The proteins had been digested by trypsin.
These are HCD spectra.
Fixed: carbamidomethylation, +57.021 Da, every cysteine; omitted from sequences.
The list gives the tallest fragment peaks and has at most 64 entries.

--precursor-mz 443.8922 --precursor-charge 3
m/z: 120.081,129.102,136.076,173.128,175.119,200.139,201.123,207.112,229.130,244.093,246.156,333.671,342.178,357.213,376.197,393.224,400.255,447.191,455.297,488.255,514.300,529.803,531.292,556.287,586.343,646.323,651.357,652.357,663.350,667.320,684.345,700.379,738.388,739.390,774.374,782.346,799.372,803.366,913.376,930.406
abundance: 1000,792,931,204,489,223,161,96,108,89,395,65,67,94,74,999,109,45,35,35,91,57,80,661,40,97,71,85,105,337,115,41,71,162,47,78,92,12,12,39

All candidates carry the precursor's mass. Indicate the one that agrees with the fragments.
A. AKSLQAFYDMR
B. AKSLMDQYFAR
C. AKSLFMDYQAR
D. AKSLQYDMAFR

The answer is B, AKSLMDQYFAR.

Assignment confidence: confident
Interpreted peaks:
120.081: immonium F
393.224: y3
136.076: immonium Y
556.287: y4
175.119: y1
246.156: y2
667.320: y5-17
200.139: b2
173.128: internal SL-28
201.123: internal SL
684.345: y5
400.255: b4
229.130: y2-17
646.323: b6
799.372: y6
244.093: internal DQ
531.292: b5
782.346: y6-17
376.197: y3-17
774.374: b7
447.191: internal SLMD
930.406: y7